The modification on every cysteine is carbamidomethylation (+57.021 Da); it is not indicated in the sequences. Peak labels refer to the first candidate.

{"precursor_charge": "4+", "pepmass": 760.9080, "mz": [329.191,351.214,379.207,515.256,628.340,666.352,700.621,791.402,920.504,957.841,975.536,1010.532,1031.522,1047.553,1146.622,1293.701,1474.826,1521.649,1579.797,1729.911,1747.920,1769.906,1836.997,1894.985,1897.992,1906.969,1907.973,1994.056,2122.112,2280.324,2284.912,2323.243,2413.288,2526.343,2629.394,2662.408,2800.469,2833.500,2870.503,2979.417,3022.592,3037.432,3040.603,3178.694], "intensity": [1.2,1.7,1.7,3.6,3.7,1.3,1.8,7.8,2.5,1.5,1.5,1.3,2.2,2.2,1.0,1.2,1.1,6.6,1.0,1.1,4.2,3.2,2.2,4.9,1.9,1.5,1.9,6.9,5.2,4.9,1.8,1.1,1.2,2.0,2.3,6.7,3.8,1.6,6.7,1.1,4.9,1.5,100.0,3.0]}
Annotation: y3 = 329.19; y5 = 515.26; y6 = 628.34; y7 = 791.40; y9 = 1047.55; y10 = 1146.62; y11 = 1293.70; y21 = 2323.24; y24 = 2662.41; y25^4+ = 700.62; y26 = 2870.50; b4 = 379.21; b14 = 1474.83; b17 = 1747.92; b18 = 1894.99; b19 = 1994.06; b20 = 2122.11; b22 = 2413.29; b23 = 2526.34; b17-H2O = 1729.91; a4 = 351.21; precursor = 3040.60
Potential peptides:
* AVAHHTTAAFIRVVGSEFVQKYLGEGPR (90%)
Modifications: none; Formula: C138H214N40O38; Monoisotopic mass: 3039.6043 Da; Precursor mass error: -0.5 ppm; Protein's organism: Mus musculus

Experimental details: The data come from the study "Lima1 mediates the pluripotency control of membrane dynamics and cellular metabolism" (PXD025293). Organism of origin: Mus musculus. Sample details: treatment: proximity-dependent biotinylation of Lima1 interactors; extract: anti-biotin antibody enrichment of biotinylated peptides. The digestion used trypsin. Instrument used: timsTOF Pro. The software merged each recognised isotope cluster into one peak at charge 1.